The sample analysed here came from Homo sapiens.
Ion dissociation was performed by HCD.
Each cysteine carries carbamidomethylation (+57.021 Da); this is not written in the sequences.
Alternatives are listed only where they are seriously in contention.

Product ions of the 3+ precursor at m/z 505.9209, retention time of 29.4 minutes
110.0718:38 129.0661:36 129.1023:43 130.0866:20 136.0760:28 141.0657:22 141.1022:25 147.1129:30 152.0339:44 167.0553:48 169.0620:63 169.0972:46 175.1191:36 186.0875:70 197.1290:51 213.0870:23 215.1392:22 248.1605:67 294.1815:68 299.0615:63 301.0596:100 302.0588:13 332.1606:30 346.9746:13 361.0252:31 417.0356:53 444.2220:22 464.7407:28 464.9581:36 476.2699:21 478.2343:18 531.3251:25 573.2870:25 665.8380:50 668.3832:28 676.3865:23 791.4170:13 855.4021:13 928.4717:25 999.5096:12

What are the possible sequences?
GQPAYAHDTVVETK (0.99)

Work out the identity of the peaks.
110.0718 immonium H; 129.1023 y_1-H2O; 130.0866 y_1-NH3; 136.0760 immonium Y; 147.1129 y_1; 169.0620 b_2-NH3; 186.0875 b_2; 248.1605 y_2; 332.1606 internal PAY; 464.7407 y_8(2+); 476.2699 y_4; 665.8380 y_12(2+); 676.3865 y_6; 791.4170 y_7; 928.4717 y_8; 999.5096 y_9

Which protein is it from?
Protein FAM221A (FAM221A, A4D161), residues 159 to 172.

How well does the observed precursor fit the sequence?
The deviation from the calculated m/z of 505.9195 is +2.9 ppm.

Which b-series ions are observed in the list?
b2.

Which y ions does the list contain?
y1, y2, y4, y6, y7, y8, y9 and y12.